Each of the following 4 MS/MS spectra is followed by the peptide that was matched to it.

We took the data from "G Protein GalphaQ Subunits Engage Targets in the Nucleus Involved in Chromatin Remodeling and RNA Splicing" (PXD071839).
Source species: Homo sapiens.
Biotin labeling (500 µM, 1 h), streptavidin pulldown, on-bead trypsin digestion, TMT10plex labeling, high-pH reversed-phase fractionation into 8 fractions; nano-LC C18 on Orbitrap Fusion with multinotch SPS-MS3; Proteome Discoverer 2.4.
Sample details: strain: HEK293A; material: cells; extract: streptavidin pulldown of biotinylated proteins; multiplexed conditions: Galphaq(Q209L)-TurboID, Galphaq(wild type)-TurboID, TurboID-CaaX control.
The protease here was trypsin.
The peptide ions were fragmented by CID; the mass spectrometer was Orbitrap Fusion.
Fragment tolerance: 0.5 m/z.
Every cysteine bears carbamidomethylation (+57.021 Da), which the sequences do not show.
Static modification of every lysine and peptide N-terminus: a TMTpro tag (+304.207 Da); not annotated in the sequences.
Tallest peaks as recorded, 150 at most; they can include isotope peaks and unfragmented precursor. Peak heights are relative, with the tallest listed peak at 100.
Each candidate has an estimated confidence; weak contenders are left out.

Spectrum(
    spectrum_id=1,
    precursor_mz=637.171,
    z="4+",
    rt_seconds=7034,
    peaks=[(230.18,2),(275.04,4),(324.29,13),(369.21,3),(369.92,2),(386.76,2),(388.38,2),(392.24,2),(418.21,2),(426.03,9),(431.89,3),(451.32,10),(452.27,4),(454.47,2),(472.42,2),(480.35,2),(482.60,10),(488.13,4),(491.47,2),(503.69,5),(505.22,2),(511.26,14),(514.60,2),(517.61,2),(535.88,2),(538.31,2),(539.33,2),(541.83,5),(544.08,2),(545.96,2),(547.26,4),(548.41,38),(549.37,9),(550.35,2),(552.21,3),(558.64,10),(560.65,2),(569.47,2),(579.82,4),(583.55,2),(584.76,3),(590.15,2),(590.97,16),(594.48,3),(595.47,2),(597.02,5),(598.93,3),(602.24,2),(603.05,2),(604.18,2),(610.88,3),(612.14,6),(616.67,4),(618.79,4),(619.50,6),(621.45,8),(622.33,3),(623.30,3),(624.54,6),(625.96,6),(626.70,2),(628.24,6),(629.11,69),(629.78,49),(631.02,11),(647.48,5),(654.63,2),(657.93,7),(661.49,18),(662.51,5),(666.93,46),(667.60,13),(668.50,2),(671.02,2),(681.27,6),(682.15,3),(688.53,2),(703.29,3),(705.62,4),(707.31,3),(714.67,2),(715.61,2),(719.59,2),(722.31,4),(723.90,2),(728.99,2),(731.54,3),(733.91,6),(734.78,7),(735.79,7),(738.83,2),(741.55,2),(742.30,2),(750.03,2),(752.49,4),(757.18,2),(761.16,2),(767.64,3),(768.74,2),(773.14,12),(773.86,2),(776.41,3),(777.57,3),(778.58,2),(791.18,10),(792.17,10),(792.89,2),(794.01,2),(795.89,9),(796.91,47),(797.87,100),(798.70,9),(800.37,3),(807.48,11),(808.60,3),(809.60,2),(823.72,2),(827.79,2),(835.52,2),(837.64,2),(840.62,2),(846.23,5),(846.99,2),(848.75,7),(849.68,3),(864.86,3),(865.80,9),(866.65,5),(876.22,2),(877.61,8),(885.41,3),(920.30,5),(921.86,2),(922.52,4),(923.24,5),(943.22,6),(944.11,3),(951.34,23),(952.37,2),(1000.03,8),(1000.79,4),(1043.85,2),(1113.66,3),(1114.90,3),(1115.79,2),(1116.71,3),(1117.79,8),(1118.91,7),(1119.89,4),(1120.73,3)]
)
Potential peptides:
* KIIIKNFDIPK, probability 0.99
Formula: C96[13C]28H209N19[15N]8O27
Calculated monoisotopic mass: 2544.6513 Da
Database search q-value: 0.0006
Protein's organism: Homo sapiens
Peak annotations:
* 451.32 = y1
* 548.41 = y2
* 661.49 = y3
* 792.17 = y8++
* 426.03 = b2++
* 482.60 = b3++
* 590.97 = b7+++
* 629.11 = b8+++
* 666.93 = b9+++
* 452.27 = y1 13C
* 549.37 = y2 13C
* 662.51 = y3 13C

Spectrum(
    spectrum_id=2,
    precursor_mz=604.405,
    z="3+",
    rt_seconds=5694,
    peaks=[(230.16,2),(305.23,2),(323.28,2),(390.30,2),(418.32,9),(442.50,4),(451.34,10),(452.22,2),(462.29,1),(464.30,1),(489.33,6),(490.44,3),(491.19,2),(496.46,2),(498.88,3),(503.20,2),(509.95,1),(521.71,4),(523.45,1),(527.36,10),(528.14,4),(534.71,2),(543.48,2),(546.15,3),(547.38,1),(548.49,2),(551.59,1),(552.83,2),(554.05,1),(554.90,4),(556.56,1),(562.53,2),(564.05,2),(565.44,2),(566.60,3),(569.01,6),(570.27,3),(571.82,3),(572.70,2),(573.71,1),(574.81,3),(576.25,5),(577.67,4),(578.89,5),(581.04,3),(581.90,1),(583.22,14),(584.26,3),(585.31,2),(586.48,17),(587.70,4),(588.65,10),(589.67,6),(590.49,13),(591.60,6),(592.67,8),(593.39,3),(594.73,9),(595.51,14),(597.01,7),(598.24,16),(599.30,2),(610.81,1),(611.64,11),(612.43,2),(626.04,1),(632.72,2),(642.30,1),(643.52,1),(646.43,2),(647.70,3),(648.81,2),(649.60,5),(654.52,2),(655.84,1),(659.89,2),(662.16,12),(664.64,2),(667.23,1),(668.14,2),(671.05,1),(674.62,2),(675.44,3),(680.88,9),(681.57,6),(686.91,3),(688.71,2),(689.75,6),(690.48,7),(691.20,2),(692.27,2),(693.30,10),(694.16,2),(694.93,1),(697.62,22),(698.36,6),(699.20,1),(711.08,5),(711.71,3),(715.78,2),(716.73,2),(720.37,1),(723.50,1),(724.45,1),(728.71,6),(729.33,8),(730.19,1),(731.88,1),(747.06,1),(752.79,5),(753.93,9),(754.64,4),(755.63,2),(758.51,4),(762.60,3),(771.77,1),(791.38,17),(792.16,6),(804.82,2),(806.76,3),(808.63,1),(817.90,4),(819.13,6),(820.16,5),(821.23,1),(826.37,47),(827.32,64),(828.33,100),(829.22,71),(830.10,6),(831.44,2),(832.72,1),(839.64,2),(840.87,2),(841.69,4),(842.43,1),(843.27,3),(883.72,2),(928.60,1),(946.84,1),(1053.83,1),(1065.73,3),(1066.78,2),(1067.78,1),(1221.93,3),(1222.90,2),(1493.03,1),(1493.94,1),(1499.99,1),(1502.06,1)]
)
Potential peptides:
* LATPAGLKK, probability 0.90
Formula: C65[13C]21H150N14[15N]6O20
Calculated monoisotopic mass: 1810.1862 Da
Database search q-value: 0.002
Protein's organism: Homo sapiens
Peak annotations:
* 451.34 = y1
* 883.72 = y2
* 527.36 = y4++
* 1221.93 = y6
* 611.64 = y6++
* 662.16 = y7++
* 697.62 = y8++
* 418.32 = b1
* 489.33 = b2
* 590.49 = b3
* 758.51 = b5
* 680.88 = b8++
* 452.22 = y1 13C
* 591.60 = b3 13C
* 1222.90 = y6 13C

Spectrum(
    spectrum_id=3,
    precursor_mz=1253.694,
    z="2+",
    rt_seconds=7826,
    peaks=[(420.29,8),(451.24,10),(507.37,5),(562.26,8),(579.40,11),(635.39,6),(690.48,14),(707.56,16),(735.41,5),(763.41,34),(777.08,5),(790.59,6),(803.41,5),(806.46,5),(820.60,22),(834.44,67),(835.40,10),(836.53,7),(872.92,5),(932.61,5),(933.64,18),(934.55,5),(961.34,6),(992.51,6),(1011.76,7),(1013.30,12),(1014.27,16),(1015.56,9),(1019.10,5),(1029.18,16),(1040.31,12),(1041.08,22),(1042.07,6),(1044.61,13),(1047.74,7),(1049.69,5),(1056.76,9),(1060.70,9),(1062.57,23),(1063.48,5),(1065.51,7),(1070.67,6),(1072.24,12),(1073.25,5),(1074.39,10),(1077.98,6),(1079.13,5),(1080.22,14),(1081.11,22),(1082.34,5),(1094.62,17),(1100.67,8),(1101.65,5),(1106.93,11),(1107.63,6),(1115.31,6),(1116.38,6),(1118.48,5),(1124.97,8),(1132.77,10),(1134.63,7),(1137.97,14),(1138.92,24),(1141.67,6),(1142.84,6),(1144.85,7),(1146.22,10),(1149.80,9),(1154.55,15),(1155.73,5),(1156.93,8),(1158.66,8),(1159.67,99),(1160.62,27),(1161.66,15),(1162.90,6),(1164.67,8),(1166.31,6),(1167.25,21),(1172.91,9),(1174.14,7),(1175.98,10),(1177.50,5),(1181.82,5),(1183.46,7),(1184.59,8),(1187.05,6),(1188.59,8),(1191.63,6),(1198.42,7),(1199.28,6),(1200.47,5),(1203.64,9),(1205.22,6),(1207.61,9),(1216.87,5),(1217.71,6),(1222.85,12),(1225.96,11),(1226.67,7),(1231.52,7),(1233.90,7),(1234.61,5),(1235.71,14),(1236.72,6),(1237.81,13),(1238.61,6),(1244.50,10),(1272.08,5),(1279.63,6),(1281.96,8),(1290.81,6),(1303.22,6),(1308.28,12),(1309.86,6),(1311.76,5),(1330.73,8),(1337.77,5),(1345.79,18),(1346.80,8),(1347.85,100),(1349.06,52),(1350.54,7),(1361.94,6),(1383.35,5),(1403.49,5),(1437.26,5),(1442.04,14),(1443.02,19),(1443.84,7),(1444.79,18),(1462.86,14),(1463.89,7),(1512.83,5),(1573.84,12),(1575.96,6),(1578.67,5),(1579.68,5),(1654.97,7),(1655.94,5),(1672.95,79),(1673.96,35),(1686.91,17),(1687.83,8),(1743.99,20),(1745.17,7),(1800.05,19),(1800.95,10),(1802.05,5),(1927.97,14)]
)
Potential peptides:
* DSQQAPLDGEVELLQQK, probability 0.99
Formula: C96[13C]14H182N24[15N]4O37
Calculated monoisotopic mass: 2505.3572 Da
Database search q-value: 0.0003
Protein's organism: Homo sapiens
Peak annotations:
* 451.24 = y1
* 579.40 = y2
* 707.56 = y3
* 820.60 = y4
* 933.64 = y5
* 1062.57 = y6
* 1290.81 = y8
* 1347.85 = y9
* 1462.86 = y10
* 1575.96 = y11
* 1672.95 = y12
* 1743.99 = y13
* 420.29 = b1
* 507.37 = b2
* 635.39 = b3
* 763.41 = b4
* 834.44 = b5
* 1044.61 = b7
* 1159.67 = b8
* 1345.79 = b10
* 1444.79 = b11
* 1573.84 = b12
* 1686.91 = b13
* 1800.05 = b14
* 1927.97 = b15
* 690.48 = y3-NH3
* 1654.97 = y12-H2O
* 1141.67 = b8-H2O
* 735.41 = a4
* 806.46 = a5
* 835.40 = b5 13C
* 934.55 = y5 13C
* 1063.48 = y6 13C
* 1160.62 = b8 13C
* 1346.80 = b10 13C
* 1463.89 = y10 13C
* 1673.96 = y12 13C
* 1687.83 = b13 13C
* 1745.17 = y13 13C
* 1800.95 = b14 13C

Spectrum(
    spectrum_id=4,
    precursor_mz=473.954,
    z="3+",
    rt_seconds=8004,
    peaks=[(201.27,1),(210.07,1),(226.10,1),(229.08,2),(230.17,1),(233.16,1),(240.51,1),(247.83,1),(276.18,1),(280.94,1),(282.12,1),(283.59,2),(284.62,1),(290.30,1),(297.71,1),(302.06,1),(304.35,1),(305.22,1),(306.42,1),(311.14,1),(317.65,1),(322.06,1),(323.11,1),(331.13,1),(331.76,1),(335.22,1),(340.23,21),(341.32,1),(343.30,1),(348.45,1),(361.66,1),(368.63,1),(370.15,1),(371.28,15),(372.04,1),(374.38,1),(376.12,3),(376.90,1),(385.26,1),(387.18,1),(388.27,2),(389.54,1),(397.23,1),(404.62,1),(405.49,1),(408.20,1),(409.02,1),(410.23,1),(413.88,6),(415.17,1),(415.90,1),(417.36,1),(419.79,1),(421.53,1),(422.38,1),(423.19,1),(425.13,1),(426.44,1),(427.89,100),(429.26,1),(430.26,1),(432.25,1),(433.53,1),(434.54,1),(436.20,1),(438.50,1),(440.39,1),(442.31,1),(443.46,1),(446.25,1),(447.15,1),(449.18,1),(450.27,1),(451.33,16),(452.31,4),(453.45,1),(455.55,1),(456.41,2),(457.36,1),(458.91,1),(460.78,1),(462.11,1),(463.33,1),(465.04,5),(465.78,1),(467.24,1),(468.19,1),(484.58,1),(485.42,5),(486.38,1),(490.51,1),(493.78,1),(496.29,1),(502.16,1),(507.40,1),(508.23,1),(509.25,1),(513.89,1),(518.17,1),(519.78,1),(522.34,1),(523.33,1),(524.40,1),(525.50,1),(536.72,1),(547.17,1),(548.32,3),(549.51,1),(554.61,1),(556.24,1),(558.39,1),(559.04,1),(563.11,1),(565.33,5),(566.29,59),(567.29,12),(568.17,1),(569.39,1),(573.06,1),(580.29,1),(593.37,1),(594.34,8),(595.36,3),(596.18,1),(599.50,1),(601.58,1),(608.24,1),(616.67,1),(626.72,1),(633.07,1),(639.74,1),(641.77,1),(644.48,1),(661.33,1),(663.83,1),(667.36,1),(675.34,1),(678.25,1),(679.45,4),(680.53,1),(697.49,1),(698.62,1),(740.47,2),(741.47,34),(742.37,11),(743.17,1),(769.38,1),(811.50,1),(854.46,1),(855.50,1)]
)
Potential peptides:
* FAAFIDK, probability 0.99
Formula: C56[13C]14H108N10[15N]4O16
Calculated monoisotopic mass: 1418.8419 Da
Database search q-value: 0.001
Peak annotations:
* 451.33 = y1
* 566.29 = y2
* 679.45 = y3
* 340.23 = y3++
* 413.88 = y4++
* 452.31 = b1
* 594.34 = b3
* 741.47 = b4
* 371.28 = b4++
* 427.89 = b5++
* 548.32 = y2-H2O
* 453.45 = b1 13C
* 549.51 = y2-H2O 13C
* 567.29 = y2 13C
* 595.36 = b3 13C
* 680.53 = y3 13C
* 742.37 = b4 13C